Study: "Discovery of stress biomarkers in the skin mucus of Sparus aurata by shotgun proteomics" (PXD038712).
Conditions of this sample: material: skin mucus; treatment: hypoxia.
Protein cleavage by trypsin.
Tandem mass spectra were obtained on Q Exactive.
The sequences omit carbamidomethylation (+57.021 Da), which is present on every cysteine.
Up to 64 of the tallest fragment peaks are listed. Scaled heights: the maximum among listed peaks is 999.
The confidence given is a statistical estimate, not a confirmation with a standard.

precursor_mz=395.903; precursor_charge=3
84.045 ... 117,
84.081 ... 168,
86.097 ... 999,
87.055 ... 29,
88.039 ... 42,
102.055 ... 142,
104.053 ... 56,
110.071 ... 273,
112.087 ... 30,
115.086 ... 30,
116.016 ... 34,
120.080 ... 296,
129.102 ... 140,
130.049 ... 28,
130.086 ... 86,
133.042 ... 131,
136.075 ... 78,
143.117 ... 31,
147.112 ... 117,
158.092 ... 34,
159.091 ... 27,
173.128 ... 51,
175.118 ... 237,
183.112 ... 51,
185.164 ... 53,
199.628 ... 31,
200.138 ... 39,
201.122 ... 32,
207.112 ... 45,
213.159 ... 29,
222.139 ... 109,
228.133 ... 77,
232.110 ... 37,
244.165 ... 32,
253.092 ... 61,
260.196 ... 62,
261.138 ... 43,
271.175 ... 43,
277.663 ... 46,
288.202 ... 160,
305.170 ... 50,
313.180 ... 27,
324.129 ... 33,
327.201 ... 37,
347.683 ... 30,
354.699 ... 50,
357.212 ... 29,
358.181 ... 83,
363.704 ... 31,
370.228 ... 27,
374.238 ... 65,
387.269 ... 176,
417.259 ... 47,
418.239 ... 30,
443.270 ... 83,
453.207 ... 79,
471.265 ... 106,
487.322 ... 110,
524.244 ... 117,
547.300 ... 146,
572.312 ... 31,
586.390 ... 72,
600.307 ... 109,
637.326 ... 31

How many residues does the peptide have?
Length: 11 residues.

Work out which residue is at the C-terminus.
Lysine, i.e. K.

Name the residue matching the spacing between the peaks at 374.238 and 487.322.
The match is leucine or isoleucine (L/I): gap 113.084, residue mass 113.084.

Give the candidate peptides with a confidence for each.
{"GRGSLEVLNLK": "very strong, 99%"}

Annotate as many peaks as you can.
147.112 [y1 +K], 260.196 [y2 +L], 374.238 [y3 +N], 487.322 [y4 +L], 244.165 [y4^2], 586.390 [y5 +V], 358.181 [b4], 471.265 [b5 +L], 600.307 [b6 +E], 129.102 [y1-H2O], 130.086 [y1-NH3], 357.212 [y3-NH3], 443.270 [a5], 572.312 [a6], 327.201 [int VLN], 84.045 [immonium E-H2O], 84.081 [immonium K-NH3], 86.097 [immonium L/I], 87.055 [immonium N], 102.055 [immonium E], 112.087 [immonium R-NH3]

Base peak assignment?
The ion immonium L/I gives the peak at m/z 86.097; it corresponds to the immonium ion of leucine or isoleucine.

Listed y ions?
y1, y2, y3, y4 and y5.

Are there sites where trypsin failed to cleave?
1: after R2.